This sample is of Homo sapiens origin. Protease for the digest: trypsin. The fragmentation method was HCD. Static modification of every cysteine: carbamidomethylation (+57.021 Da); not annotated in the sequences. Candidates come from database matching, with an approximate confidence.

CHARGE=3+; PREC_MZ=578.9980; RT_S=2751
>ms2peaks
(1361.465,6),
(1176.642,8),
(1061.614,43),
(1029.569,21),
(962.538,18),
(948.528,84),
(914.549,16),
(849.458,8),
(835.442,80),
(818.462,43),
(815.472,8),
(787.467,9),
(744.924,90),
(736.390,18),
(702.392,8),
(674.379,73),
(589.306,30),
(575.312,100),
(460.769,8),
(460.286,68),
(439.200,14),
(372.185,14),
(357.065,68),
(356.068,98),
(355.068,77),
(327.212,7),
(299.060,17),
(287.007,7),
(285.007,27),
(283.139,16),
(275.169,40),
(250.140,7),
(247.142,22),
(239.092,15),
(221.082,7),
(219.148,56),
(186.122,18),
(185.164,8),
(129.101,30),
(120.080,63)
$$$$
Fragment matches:
imm F	120.080
y(1)-H2O	129.101
y(2)-H2O	186.122
a(2)	219.148
b(2)	247.142
y(3)	275.169
int GIR	327.212
int DGKA	372.185
y(5)	460.286
y(6)	575.312
y(7)	674.379
y(14)^2	744.924
y(8)	787.467
y(15)^2	818.462
b(7)	835.442
b(8)	948.528
b(9)	1061.614
Top candidate: VFGIRFDILVDGKAGK (secure, 99%)
Elemental formula: C81H131N21O21
Monoisotopic mass: 1733.9828 Da
Precursor mass error: -6.1 ppm
Share of listed intensity explained: 62%
Cleavages seen: 8 of 15
Source protein: P2X purinoceptor 1 (P2RX1, P51575)
Taxon: Homo sapiens
Measured neutral mass: 1733.972 Da